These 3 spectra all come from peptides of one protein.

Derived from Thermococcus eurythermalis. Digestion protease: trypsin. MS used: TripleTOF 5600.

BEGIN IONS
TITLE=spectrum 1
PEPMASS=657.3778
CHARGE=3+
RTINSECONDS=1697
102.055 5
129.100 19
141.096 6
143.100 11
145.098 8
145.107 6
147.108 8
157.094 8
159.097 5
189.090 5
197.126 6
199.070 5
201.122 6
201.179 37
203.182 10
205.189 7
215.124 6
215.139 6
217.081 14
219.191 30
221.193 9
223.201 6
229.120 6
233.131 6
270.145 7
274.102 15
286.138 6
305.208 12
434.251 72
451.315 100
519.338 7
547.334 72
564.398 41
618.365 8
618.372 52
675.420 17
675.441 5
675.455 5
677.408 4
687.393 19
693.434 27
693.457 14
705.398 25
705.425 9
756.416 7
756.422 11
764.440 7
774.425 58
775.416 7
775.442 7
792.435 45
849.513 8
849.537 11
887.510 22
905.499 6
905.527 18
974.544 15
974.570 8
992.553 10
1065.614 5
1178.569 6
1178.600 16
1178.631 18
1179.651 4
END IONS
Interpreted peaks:
- 102.06: immonium E
- 129.10: int. GV-CO
- 157.09: int. GV
- 199.07: int. SE-H2O
- 201.12: int. SL
- 217.08: int. SE
- 274.10: int. SEG
- 286.14: int. EGV
- 305.21: tag ion
- 434.25: b1
- 451.32: y1
- 519.34: a2
- 547.33: b2
- 564.40: y2
- 618.37: b3
- 675.44: y3-H2O
- 677.41: a4
- 687.39: b4-H2O
- 693.43: y3
- 705.40: b4
- 764.44: a5
- 774.43: b5-H2O
- 792.44: b5
- 849.54: y5
- 887.51: b6-H2O
- 905.53: b6
- 974.54: b7-H2O
- 992.55: b7
- 1065.61: y7
- 1178.63: b9
Rank 1: [+304.2054]-EIASSLSEGVEIK[+304.2054]
Assignment confidence: 0.99
Runners-up: none

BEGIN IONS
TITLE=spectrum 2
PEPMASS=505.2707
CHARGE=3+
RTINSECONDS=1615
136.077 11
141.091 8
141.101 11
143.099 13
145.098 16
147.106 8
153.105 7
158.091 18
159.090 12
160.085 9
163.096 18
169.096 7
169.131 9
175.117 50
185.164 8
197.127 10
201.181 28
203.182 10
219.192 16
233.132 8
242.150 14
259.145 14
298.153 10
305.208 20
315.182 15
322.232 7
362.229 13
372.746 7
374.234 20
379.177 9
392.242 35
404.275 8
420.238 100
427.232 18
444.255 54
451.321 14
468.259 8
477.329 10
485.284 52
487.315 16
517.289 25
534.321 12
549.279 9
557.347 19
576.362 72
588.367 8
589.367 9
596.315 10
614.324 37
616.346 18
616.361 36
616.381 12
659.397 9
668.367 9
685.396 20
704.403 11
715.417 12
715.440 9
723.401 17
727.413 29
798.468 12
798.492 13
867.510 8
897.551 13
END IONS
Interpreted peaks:
- 158.09: y1-NH3
- 175.12: y1
- 305.21: tag ion
- 379.18: y3
- 392.24: b1
- 477.33: a2
- 485.28: y5-CH4SO
- 487.32: b2-H2O
- 549.28: y5
- 576.36: b3
- 614.32: y6-CH4SO
- 659.40: b4-CH4SO
- 723.40: b4
Rank 1: [+304.2054]-SLAM[+15.9949]LEGLGM[+15.9949]R
Assignment confidence: 0.99
Runners-up: none
Looks chimeric with: [+304.2054]-DPVVIQLPATR, 3+, precursor 504.97. Ions: y4 444.26, b2 517.29, b3 616.36, y6 685.40, y8 897.55

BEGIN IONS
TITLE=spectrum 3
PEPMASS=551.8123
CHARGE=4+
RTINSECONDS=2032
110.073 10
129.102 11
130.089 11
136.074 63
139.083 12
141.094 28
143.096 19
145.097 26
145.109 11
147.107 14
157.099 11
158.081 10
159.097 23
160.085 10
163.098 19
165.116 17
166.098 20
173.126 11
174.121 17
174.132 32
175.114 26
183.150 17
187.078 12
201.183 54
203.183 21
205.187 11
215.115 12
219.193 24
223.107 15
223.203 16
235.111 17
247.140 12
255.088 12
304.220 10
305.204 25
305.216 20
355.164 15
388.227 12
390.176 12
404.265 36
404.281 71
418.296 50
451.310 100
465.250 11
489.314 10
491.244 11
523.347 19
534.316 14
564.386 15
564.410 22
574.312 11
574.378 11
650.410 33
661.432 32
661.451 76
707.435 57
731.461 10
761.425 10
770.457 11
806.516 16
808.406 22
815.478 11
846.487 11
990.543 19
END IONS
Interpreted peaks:
- 136.07: immonium Y
- 404.28: b1
- 451.31: y1
- 523.35: a2
- 564.41: y2
- 650.41: b3
- 661.45: y3
- 707.44: b4
- 806.52: b5
- 990.54: b7-H2O
Rank 1: [+304.2054]-VFVGVDSYADSVPLK[+304.2054]
Assignment confidence: 0.99
Runners-up: none

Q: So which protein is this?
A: Squalene cyclase C-terminal domain-containing protein (TEU_04005, A0A097QSY1).

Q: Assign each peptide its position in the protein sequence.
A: VFVGVDSYADSVPLK (31-45), SLAMLEGLGMR (252-262), EIASSLSEGVEIK (617-629).

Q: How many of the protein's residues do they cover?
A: In residues: 39 of 748, or 5%.